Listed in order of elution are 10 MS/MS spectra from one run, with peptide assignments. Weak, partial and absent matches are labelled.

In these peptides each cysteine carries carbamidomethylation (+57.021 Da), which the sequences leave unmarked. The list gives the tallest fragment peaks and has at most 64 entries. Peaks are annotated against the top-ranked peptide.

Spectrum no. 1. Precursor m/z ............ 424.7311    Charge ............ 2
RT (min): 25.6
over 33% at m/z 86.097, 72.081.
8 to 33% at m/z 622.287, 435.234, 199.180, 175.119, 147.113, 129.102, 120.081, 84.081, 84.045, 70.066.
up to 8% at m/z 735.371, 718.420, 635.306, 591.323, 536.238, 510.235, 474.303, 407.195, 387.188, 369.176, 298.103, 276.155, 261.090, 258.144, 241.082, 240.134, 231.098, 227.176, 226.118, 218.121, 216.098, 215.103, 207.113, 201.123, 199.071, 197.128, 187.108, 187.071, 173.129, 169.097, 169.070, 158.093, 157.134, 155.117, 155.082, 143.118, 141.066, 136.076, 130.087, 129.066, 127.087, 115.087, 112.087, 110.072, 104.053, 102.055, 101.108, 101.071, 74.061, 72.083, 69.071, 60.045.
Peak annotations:
m/z 86.10: imm(L/I)
m/z 129.10: y1-H2O
m/z 84.08: imm(K-NH3)
m/z 199.18: a2
m/z 147.11: y1
m/z 84.05: imm(E-H2O)
m/z 622.29: y5
m/z 130.09: y1-NH3
m/z 102.06: imm(E)
m/z 101.07: imm(Q)
m/z 276.16: y2
m/z 407.20: y3
m/z 735.37: y6
m/z 104.05: imm(M)
m/z 60.05: imm(S)
m/z 227.18: b2
m/z 258.14: y2-H2O
m/z 101.11: imm(K)
Likeliest peptide: ILSQMEK 70%

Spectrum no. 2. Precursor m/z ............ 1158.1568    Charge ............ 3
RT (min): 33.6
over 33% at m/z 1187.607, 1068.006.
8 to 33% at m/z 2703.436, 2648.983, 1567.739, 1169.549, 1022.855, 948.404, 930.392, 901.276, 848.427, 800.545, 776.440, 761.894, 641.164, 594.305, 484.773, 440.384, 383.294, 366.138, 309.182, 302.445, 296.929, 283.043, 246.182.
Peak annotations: none made
Likeliest peptide: none found

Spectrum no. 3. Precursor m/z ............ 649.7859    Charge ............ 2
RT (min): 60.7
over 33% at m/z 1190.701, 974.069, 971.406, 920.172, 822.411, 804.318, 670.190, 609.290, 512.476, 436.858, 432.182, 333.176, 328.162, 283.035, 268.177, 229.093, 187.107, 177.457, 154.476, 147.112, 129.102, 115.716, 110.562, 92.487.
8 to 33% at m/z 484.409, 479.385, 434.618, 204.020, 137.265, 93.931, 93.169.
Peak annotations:
m/z 229.09: b2
m/z 328.16: b3
m/z 129.10: y1-H2O
m/z 971.41: y8
m/z 147.11: y1
Likeliest peptide: NNVNFEDGFDK 50%

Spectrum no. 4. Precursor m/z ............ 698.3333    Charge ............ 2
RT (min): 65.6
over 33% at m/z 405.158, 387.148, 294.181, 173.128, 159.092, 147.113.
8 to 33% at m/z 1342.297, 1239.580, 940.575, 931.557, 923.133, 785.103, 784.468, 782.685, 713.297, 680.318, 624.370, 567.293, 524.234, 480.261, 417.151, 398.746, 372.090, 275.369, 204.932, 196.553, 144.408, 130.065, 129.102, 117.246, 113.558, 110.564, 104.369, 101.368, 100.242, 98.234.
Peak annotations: none made
Likeliest peptide: not identified

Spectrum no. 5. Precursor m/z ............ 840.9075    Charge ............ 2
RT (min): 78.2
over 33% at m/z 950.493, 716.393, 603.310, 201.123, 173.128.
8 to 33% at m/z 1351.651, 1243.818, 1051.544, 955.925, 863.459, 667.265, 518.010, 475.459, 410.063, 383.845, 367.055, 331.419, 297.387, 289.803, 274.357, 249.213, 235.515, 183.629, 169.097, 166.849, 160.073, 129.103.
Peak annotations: none made
Likeliest peptide: unassigned

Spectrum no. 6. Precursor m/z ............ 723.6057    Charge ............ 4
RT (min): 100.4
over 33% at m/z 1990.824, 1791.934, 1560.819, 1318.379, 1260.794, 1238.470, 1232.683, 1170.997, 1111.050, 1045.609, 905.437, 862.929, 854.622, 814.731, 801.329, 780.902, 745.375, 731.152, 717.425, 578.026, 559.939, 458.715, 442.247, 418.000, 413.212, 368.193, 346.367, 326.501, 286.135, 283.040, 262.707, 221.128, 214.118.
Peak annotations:
m/z 413.21: b5
m/z 745.38: y13++
m/z 1560.82: y14
m/z 780.90: y14++
Likeliest peptide: AGANVMQTFTFYASDDKLENRGQSLK 60%

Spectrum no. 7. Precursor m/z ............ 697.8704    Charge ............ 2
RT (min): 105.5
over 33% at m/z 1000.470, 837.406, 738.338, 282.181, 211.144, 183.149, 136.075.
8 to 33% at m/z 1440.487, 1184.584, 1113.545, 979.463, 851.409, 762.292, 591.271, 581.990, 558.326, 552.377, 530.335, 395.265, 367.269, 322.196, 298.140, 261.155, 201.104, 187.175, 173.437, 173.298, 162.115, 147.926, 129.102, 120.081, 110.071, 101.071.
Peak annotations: none made
Likeliest peptide: no confident match

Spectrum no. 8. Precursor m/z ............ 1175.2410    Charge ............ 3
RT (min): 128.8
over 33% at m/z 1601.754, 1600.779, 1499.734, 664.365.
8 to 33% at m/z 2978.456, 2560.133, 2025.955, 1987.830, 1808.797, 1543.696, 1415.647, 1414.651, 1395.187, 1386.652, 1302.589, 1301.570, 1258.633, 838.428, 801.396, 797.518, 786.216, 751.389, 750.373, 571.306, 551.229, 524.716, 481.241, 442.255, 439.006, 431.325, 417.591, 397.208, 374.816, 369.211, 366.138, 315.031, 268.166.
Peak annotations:
m/z 1499.73: y15
m/z 1600.78: y16
m/z 664.37: y6
m/z 1543.70: b13
m/z 1301.57: b11
m/z 838.43: y8
m/z 750.37: y15++
m/z 268.17: internal-GPL
m/z 751.39: y7
m/z 1414.65: b12
m/z 397.21: y3
m/z 369.21: internal-LTPG
m/z 1386.65: a12
m/z 571.31: b5
m/z 1258.63: y12
Likeliest peptide: KLEEAEEDDLELEGPLLTPGSGSIYSSPGLYSK 90%
Precursor error: -3.7 ppm
Matched intensity: 57%
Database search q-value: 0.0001

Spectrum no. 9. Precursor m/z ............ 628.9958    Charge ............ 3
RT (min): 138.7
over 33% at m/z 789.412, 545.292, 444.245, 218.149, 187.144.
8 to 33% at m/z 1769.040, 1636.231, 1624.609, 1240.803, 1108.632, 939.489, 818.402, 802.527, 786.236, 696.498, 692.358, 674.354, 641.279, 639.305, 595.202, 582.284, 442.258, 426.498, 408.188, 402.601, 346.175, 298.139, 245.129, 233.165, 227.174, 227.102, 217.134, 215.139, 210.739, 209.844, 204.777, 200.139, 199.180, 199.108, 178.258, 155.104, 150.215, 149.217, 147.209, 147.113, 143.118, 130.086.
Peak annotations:
m/z 444.25: y4
m/z 789.41: y7
m/z 187.14: a2
m/z 218.15: y2
m/z 545.29: y5
m/z 147.11: y1
m/z 692.36: y6
m/z 215.14: b2
m/z 245.13: internal-FP
m/z 346.18: internal-PFT
m/z 217.13: internal-FP-CO
m/z 199.11: internal-TP
m/z 200.14: y2-H2O
m/z 130.09: y1-NH3
m/z 227.10: internal-PE
m/z 818.40: b8-H2O
m/z 674.35: y6-H2O
m/z 298.14: internal-PEA
Likeliest peptide: TISTQSFAIFPFTPEAK 90%
Precursor error: -0.7 ppm
Matched intensity: 59%
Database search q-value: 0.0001

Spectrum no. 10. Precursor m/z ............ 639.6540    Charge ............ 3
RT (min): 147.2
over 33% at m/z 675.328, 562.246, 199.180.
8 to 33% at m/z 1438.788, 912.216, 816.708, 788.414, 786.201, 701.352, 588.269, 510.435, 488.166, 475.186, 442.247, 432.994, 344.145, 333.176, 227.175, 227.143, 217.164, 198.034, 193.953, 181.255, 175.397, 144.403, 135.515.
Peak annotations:
m/z 675.33: y6
m/z 199.18: a2
m/z 562.25: y5
m/z 333.18: y3
m/z 344.15: internal-LDD
m/z 788.41: y7
m/z 701.35: b6
m/z 227.18: b2
m/z 475.19: internal-LDDM
Likeliest peptide: LLLDDMLEDAILNDGEK 90%
Precursor error: -2.4 ppm
Matched intensity: 56%
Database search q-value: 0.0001

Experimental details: Sample from Sparus aurata. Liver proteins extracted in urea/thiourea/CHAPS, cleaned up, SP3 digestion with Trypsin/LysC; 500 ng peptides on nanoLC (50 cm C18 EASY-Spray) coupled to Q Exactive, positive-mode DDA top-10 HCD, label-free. Experimental condition: material: liver; trial: overcrowding; time: 54 days. Enzyme used for proteolysis: trypsin. Note that the instrument was Q Exactive.